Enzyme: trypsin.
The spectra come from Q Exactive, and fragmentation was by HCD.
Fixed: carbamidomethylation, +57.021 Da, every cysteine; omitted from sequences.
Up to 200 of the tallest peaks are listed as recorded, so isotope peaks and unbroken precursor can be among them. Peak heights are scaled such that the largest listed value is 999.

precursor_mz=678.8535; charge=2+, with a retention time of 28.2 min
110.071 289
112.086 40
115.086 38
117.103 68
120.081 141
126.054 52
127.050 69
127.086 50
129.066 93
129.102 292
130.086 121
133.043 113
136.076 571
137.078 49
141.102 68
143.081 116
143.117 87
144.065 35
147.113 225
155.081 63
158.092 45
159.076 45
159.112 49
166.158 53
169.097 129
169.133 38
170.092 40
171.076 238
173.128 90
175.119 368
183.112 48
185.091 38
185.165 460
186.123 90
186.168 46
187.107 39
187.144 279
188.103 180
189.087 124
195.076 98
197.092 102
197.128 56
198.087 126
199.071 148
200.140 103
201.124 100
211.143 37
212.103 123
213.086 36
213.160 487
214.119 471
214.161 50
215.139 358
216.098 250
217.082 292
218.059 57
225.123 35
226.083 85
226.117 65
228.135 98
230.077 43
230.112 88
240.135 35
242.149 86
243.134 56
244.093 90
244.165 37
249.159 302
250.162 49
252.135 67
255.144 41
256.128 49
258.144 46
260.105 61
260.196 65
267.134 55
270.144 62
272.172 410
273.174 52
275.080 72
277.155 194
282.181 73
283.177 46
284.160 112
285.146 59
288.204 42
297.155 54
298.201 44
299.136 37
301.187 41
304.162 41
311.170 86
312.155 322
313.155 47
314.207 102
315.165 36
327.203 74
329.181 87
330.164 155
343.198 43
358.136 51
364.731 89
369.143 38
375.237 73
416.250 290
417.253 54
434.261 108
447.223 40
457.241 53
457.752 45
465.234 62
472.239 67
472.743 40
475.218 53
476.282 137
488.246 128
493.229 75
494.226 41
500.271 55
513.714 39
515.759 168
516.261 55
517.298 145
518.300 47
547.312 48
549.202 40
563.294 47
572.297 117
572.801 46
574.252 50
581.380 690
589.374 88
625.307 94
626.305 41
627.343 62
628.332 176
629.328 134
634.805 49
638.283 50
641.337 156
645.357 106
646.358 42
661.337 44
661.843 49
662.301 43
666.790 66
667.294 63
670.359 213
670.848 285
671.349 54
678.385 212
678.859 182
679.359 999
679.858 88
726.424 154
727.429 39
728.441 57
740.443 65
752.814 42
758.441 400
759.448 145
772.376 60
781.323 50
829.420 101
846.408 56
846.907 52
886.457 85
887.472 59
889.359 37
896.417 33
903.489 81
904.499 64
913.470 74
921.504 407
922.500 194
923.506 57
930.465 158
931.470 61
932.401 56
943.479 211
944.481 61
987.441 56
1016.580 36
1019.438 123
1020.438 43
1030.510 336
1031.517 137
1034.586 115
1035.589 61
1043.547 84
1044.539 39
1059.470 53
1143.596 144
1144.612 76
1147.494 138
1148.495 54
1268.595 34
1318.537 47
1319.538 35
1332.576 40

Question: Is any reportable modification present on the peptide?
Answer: No modifications to list.

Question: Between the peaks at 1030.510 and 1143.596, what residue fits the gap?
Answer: The distance between the peaks is 113.086, which fits the residue mass of leucine or isoleucine (L/I), 113.084.

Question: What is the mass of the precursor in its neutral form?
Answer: It is 1355.692 Da, since (m/z − 1.00728) × 2 gives that value.

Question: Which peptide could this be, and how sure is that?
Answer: VNLSGCHLTSLR (confidence 99%)

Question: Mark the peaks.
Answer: 110.071 imm. H, 112.086 imm. R-NH3, 133.043 imm. C(cam), 158.092 y1-NH3, 175.119 y1, 186.123 a2, 197.092 b2-NH3, 214.119 b2, 288.204 y2, 327.203 b3, 375.237 y3, 472.239 y8++, 472.743 y8++ 13C, 476.282 y4, 515.759 y9++, 516.261 y9++ 13C, 563.294 y10-H2O++, 572.297 y10++, 572.801 y10++ 13C, 678.859 parent++, 726.424 y6, 727.429 y6 13C, 886.457 y7, 943.479 y8, 944.481 y8 13C, 1030.510 y9, 1031.517 y9 13C, 1143.596 y10

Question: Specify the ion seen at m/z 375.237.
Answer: You are looking at y3 at m/z 375.237, which corresponds to the last 3 residues (SLR), charge 1+.

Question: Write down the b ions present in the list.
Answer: b2 and b3.